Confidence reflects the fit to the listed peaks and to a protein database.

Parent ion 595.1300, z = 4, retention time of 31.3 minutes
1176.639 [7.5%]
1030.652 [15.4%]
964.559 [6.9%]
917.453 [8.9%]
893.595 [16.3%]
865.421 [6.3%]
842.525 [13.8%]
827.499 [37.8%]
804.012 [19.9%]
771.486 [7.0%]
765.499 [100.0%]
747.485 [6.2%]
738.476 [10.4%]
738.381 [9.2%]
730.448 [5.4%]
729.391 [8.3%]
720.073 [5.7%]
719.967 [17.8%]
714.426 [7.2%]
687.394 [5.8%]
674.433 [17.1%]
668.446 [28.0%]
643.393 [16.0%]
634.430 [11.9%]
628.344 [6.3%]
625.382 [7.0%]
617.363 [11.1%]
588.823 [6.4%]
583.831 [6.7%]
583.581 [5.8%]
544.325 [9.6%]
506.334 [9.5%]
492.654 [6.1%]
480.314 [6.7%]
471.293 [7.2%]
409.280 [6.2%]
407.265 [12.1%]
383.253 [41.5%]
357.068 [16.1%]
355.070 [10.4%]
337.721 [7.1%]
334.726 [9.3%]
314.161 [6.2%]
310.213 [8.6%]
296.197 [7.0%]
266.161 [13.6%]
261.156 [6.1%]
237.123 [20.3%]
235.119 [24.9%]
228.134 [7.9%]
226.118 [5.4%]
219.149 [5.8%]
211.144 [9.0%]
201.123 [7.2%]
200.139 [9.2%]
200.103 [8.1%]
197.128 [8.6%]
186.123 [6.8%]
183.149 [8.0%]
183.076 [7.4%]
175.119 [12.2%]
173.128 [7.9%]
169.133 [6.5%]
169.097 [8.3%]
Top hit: HPPLVVKPAPVVLHKPPAIVLR
Reliability: 0.99
Other contenders: nothing close
Molecular formula: C115H193N31O23; Precursor mass error: +1.0 ppm; Explained intensity: 60%; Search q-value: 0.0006; Neutral mass: 2376.491 Da; Specificity: one end was not made by the enzyme; Stretches of unproven order: P3-V5, P8-A9, P10-L13, P17-L21
Fragment annotation: 169.097: internal PA | 169.133: internal PV-28 | 175.119: y1 | 183.149: internal PL-28 | 197.128: internal PV | 211.144: internal PL | 235.119: b2 | 266.161: internal HK | 296.197: internal PVV | 310.213: internal PLV | 314.161: b3-18 | 334.726: y6(2+) | 383.253: y7(2+) | 407.265: internal PPLV | 409.280: internal PLVV | 480.314: y13(3+) | 506.334: internal PPLVV | 544.325: b5 | 625.382: b6-18 | 634.430: internal PPLVVK | 643.393: b6 | 668.446: y6 | 674.433: b13(2+) | 719.967: y13(2+) | 747.485: y21(3+) | 765.499: y7 | 771.486: b7 | 804.012: y15(2+) | 893.595: y8 | 1030.652: y9

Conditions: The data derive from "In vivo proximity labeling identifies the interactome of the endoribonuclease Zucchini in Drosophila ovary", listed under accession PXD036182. organism=Drosophila melanogaster. Sample details: material: ovary; genotype: transgenic Zucchini-TurboID; treatment: bait: Zucchini-TurboID; extract: streptavidin-enriched biotinylated peptides. The peptides result from digestion with trypsin. Setup: Orbitrap Eclipse, HCD.